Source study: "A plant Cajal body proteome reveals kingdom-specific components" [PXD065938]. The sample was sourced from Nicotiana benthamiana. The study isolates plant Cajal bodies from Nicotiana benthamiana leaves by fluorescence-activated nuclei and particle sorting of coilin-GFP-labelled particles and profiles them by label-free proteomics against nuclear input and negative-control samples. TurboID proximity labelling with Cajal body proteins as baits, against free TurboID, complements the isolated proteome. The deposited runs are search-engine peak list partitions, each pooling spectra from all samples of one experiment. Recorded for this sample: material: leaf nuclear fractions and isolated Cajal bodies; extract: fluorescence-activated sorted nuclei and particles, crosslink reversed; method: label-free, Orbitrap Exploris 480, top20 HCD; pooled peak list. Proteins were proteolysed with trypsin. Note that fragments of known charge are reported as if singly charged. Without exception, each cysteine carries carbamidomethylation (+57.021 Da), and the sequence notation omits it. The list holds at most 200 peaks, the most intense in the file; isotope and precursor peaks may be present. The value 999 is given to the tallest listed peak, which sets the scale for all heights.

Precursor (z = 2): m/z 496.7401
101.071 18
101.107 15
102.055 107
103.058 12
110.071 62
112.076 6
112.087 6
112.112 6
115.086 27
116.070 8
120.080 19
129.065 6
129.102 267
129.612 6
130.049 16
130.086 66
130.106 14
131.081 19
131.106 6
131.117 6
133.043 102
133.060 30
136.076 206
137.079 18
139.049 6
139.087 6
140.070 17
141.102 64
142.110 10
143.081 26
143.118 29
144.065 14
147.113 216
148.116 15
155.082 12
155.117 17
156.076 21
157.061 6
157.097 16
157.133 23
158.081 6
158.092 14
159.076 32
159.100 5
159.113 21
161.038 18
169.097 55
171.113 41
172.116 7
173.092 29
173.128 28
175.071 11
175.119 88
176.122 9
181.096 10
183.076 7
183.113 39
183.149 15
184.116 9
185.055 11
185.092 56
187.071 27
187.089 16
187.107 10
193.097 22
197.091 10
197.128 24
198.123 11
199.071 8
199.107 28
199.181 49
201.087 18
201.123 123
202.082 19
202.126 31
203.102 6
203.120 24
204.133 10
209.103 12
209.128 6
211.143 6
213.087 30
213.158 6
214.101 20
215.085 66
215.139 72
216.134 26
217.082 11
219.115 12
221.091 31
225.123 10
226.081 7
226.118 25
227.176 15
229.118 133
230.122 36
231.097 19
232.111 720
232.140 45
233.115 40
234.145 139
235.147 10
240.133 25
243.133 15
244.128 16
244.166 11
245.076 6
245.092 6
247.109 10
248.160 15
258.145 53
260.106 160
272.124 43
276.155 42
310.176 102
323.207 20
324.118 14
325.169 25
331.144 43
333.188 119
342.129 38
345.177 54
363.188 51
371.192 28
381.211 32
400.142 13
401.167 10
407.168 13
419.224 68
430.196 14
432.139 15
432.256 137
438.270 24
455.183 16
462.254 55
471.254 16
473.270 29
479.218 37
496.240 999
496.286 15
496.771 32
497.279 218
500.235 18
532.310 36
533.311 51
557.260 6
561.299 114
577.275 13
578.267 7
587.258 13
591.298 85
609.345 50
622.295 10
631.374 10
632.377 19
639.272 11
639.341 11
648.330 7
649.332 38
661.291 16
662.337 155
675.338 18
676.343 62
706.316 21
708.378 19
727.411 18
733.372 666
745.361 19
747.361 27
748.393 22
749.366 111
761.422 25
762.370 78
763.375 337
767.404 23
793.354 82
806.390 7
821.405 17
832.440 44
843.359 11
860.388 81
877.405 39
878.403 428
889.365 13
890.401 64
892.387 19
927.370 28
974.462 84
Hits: {"CVAAEVESK": 0.99}
Modified residues: only the fixed ones
Chemical formula: C40H69N11O16S
Theoretical neutral mass: 991.4644 Da
Precursor mass error: +1.2 ppm
Intensity explained: 32%
Precursor neutral mass: 991.466 Da
Order not shown by the fragments: none
Assignments: 232.111 a2, 733.372 y7, 129.102 y1-H2O, 147.113 y1, 260.106 b2, 662.337 y6, 234.145 y2, 102.055 Imm-E, 133.043 a1, 591.298 y5, 130.086 y1-NH3, 462.254 y4, 345.177 y3-H2O, 363.188 y3, 832.440 y8, 272.124 int AAE, 331.144 b3, 233.115 a2 13C, 371.192 int VAAE, 216.134 y2-H2O, 148.116 y1 13C, 101.107 Imm-K, 103.058 Imm-E 13C, 235.147 y2 13C